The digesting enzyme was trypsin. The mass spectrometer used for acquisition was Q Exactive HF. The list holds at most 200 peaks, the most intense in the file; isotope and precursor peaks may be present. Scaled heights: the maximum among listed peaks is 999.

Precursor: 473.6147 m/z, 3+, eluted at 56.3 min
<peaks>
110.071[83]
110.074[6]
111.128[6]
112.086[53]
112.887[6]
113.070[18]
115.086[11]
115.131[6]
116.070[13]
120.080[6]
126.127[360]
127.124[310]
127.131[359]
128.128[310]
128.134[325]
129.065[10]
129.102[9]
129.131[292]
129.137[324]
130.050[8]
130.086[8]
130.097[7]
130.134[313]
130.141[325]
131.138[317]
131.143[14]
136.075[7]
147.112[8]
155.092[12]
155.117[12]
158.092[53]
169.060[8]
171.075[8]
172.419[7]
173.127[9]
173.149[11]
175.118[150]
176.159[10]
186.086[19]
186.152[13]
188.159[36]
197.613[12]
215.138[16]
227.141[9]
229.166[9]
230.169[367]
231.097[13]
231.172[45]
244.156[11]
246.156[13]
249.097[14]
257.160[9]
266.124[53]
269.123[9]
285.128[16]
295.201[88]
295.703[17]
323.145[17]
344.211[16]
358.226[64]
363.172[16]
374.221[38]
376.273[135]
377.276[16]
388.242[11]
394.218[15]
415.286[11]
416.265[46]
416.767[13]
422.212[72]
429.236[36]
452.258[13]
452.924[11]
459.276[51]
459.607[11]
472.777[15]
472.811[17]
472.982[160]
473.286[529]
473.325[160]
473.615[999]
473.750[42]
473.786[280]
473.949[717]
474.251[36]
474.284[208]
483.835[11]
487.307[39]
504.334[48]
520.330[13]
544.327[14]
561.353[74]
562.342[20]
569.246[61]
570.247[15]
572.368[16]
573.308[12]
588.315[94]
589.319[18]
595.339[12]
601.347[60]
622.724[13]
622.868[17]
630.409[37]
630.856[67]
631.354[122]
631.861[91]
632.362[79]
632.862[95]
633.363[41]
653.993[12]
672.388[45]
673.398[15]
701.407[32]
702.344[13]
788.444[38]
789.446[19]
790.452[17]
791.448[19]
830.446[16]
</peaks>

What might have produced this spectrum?
1) [TMT6plex]-QTEIEGK[TMT6plex]R [very likely]

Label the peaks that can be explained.
imm(R-NH3) = 112.09, tag reporter = 126.13, tag reporter = 127.12, tag reporter = 127.13, tag reporter = 128.13, tag reporter = 128.13, tag reporter = 129.13, tag reporter = 129.14, tag reporter = 130.13, tag reporter = 130.14, tag reporter = 131.14, tag reporter = 131.14, y1-NH3 = 158.09, y1 = 175.12, tag ion = 230.17, tag ion 13C = 231.17, y3^2 = 295.20, y3^2 13C = 295.70, b1 = 358.23, y5^2 = 416.27, y5^2 13C = 416.77, b2 = 459.28, p^3 = 473.62, p^3 13C = 473.95, p^3 13C2 = 474.28, EGK[TMT6plex] internal = 544.33, y3-NH3 = 572.37, b3 = 588.32, b3 13C = 589.32, b7^2 = 622.87, b4 = 701.41, b5 = 830.45